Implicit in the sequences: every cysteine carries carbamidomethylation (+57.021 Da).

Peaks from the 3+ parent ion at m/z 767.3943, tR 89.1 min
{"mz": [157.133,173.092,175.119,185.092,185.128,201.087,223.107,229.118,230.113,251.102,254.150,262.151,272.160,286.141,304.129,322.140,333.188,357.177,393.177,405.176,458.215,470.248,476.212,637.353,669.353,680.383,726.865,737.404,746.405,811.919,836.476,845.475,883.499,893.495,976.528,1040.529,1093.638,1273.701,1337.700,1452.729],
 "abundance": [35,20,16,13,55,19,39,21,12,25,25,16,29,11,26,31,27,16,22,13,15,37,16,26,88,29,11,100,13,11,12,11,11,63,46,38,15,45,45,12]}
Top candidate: IASYATAGLDPSIM(ox)GVGPIHASR [very strong]
PTMs: oxidation on M14
Elemental formula: C100H162N28O32S
Bond coverage: 14 of 22
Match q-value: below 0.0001
From protein: Acetyl-CoA acetyltransferase (phbA, Q5LXA8)
Location: 274-296
Residues whose order the peaks leave open: I1-A2, Y4-A7, G8-L9, P11-I13, P18-I19
What each peak is: 175.119 y1; 262.151 y2; 333.188 y3; 470.248 y4; 680.383 y6; 737.404 y7; 836.476 y8; 893.495 y9; 1040.529 y10; 1337.700 y13; 669.353 y13^2; 1452.729 y14; 726.865 y14^2; 811.919 y16^2; 185.128 b2; 272.160 b3; 976.528 y10-CH4SO; 1273.701 y13-CH4SO; 637.353 y13-CH4SO^2; 254.150 b3-H2O; 157.133 a2; 173.092 int. AT; 185.092 int. PS; 223.107 int. SY-CO; 229.118 int. LD; 230.113 int. TAG; 251.102 int. SY; 286.141 int. GLD; 304.129 int. ASY-H2O; 322.140 int. ASY; 357.177 int. AGLD; 393.177 int. ASYA

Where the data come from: The study covers Alteromonas macleodii and Ruegeria pomeroyi DSS-3. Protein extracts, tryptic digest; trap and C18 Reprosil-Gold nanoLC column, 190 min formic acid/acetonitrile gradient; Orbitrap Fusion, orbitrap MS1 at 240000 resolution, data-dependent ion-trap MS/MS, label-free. For digestion, trypsin was used. Spectra were acquired on Orbitrap Fusion.